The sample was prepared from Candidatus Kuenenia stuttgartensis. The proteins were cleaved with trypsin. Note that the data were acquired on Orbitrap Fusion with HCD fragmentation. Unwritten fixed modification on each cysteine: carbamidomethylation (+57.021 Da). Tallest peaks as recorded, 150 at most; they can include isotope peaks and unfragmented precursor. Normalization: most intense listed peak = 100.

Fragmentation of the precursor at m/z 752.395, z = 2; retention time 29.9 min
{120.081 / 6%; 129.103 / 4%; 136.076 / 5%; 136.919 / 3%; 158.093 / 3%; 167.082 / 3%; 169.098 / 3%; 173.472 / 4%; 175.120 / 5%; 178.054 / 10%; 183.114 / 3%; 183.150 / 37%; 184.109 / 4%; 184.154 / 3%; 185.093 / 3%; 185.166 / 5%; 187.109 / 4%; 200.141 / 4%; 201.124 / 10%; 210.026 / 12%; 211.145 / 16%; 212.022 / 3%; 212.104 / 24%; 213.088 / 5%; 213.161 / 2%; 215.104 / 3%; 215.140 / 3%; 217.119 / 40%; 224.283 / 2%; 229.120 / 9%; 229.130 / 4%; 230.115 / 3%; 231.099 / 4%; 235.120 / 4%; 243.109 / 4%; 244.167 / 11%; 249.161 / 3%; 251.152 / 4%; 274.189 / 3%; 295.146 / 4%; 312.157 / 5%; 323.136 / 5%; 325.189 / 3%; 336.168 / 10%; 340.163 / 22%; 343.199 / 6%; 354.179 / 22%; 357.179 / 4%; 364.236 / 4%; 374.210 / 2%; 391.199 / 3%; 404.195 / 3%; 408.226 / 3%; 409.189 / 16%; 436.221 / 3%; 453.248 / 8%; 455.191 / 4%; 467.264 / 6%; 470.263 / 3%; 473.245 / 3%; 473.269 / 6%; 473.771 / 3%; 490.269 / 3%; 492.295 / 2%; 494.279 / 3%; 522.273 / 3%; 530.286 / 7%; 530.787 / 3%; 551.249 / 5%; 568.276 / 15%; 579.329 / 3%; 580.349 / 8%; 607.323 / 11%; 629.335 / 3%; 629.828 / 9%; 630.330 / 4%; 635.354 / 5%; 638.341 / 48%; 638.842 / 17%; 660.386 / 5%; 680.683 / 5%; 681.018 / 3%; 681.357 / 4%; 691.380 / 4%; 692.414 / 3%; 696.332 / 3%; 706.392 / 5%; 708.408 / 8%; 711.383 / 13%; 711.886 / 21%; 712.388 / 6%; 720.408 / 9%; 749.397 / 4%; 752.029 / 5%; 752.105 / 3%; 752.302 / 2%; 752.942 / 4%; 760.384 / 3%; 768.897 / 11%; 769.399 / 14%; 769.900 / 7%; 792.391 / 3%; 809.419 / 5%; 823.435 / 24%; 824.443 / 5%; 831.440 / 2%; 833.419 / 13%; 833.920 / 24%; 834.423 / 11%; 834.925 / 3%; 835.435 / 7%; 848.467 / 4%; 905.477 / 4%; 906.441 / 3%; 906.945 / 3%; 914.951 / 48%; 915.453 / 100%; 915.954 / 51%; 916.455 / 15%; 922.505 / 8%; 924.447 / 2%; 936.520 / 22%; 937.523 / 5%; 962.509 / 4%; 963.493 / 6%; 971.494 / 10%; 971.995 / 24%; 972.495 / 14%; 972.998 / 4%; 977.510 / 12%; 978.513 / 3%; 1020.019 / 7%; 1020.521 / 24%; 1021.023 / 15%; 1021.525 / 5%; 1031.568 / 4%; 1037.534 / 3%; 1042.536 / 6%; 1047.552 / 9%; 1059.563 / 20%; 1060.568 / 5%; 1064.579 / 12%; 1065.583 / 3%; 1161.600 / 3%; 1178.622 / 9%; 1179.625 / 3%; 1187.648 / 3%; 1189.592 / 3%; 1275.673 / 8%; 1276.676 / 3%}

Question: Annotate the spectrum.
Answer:
- 201.12: a2
- 217.12: y2
- 229.12: b2
- 336.17: y3-H2O
- 340.16: internal PNQ
- 354.18: y3
- 357.18: internal QLD
- 364.24: internal LLH
- 453.25: internal PNQL
- 455.19: internal DPNQ
- 467.26: y4
- 470.26: internal LDQL
- 492.30: internal QLLH
- 551.25: b5-NH3
- 568.28: b5
- 580.35: y5
- 629.34: y11-H2O++
- 629.83: y11-NH3++
- 630.33: y11-NH3++ iso1
- 638.34: y11++
- 638.84: y11++ iso1
- 681.36: b6
- 691.38: y6-NH3
- 696.33: internal PNQLDQ
- 708.41: y6
- 823.44: y7
- 824.44: y7 iso1
- 906.44: b8-H2O
- 924.45: b8
- 936.52: y8
- 937.52: y8 iso1
- 1037.53: b9
- 1047.55: y9-NH3
- 1064.58: y9
- 1065.58: y9 iso1
- 1161.60: y10-NH3
- 1178.62: y10
- 1179.63: y10 iso1
- 1275.67: y11
- 1276.68: y11 iso1

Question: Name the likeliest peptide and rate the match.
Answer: IDPNQLDQLLHPT (99%)

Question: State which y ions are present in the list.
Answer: y2, y3, y4, y5, y6, y7, y8, y9, y10 and y11.

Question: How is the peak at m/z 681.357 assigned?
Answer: Assignment for m/z 681.357: b6, i.e. the first 6 residues (IDPNQL), charge 1+.

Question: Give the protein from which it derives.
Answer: Pyruvate, phosphate dikinase (ppsA, Q1Q177, Kuenenia stuttgartiensis), residues 372 to 384.

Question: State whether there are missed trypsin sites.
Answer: There are none.